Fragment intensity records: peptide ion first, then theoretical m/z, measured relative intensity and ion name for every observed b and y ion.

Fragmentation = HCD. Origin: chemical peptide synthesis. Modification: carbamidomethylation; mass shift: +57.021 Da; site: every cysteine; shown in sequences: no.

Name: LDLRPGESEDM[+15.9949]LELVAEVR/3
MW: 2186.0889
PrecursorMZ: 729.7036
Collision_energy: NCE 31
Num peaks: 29
175.119 22 y1
229.118 13 b2
274.187 39 y2
298.182 6 b5++
342.202 3 b3
403.230 15 y3
474.267 70 y4
498.303 38 b4
556.765 22 b10++
573.336 78 y5
630.282 49 b11++
652.378 3 b6
686.420 100 y6
686.824 15 b12++
751.346 14 b13++
781.420 17 b7
807.888 4 b14++
815.462 81 y7
845.404 4 y15++
868.452 9 b8
928.546 32 y8
979.996 3 y17++
997.495 15 b9
1037.510 3 y18++
1112.522 26 b10
1190.609 3 y10
1259.557 25 b11
1501.684 5 b13
1614.768 3 b14

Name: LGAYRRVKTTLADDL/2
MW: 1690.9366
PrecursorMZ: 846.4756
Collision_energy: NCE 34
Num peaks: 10
171.113 4 b2
242.150 5 b3
472.793 4 b8++
561.314 4 b5
630.383 5 b11++
665.901 6 b12++
723.415 100 b13++
780.928 90 b14++
789.934 75 y14++
816.484 6 b7

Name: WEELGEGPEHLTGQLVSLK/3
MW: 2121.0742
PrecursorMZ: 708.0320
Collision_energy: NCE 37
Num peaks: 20
147.113 66 y1
260.197 36 y2
316.129 50 b2
347.229 100 y3
445.172 25 b3
446.297 25 y4
548.330 15 y10++
559.381 13 y5
661.377 8 y12++
687.440 3 y6
689.888 24 y13++
744.461 27 y7
782.920 23 y15++
839.462 9 y16++
845.509 51 y8
903.983 6 y17++
958.593 33 y9
968.505 5 y18++
1095.652 18 y10
1321.747 7 y12